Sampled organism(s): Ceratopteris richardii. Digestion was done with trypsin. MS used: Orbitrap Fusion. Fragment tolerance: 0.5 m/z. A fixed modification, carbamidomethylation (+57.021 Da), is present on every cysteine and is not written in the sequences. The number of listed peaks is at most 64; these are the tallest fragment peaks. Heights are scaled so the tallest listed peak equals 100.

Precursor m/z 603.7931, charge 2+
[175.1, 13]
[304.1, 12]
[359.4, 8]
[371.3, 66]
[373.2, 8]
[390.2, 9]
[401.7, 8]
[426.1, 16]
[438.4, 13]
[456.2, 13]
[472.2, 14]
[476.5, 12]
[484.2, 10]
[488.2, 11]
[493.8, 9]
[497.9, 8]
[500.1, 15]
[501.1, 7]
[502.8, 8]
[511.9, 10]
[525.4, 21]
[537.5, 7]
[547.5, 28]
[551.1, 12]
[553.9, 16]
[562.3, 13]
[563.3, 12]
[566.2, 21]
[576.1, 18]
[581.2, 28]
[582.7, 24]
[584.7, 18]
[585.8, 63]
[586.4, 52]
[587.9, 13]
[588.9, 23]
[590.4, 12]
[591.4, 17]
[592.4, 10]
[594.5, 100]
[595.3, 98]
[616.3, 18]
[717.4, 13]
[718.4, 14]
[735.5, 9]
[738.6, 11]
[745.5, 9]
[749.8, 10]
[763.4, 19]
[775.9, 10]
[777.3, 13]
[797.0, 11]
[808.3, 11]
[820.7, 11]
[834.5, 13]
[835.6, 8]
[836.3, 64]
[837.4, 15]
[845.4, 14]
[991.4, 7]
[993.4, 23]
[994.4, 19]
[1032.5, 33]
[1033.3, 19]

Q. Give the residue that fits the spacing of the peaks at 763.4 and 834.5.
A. Here the gap is 71.1, a match for alanine (A) with its residue mass of 71.0.

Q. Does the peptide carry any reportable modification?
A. Yes; acetylation on the N-terminus and oxidation on M6.

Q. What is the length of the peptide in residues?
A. 12 residues long.

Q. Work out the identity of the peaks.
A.
ion	m/z
y1	175.1
y3	371.3
b4	373.2
b5-H2O	426.1
y4	472.2
y10-H2O²⁺	502.8
y10²⁺	511.9
y11²⁺	547.5
b6	591.4
precursor-H2O²⁺	594.5
y6	616.3
b8-H2O	717.4
b8	735.5
y7	763.4
y8	834.5
y8 13C	835.6
b9	836.3
b9 13C	837.4
b11	1032.5
b11 13C	1033.3

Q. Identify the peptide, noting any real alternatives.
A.
#1 [Acetyl]-AASTAM[Oxidation]SGTPVR, probability 0.99